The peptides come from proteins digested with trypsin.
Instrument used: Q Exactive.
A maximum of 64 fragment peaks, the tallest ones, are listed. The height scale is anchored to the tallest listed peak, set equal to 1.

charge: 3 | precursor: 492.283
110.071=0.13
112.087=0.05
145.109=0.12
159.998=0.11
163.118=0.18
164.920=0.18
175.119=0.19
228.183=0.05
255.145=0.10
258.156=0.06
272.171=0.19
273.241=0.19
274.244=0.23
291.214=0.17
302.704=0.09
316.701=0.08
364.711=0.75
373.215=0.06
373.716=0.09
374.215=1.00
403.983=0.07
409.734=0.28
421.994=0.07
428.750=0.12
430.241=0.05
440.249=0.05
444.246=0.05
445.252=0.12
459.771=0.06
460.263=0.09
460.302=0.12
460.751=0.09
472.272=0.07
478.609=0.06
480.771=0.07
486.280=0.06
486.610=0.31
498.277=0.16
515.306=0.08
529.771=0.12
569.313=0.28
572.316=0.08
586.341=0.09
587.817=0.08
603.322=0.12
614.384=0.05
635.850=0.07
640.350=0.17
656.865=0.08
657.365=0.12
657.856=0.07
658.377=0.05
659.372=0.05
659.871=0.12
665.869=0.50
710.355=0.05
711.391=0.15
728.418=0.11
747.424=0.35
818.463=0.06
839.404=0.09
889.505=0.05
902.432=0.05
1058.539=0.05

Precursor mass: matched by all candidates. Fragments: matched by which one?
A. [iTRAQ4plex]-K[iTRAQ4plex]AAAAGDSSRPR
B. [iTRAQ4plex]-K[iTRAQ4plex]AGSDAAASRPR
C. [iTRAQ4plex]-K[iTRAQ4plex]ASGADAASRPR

Chosen: B ([iTRAQ4plex]-K[iTRAQ4plex]AGSDAAASRPR).

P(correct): 0.99
Peaks accounted for:
175.119  y1
272.171  y2
515.306  y4
258.156  y4++
586.341  y5
728.418  y7
364.711  y7++
1058.539  y11
529.771  y11++
316.701  b4++
747.424  b5
374.215  b5++
818.463  b6
409.734  b6++
889.505  b7
445.252  b7++
480.771  b8++
255.145  y2-NH3
498.277  y4-NH3
569.313  y5-NH3
640.350  y6-NH3
711.391  y7-NH3
614.384  b4-H2O
486.280  precursor-H2O+++
486.610  precursor-NH3+++
112.087  R-NH3 immonium
145.109  tag ion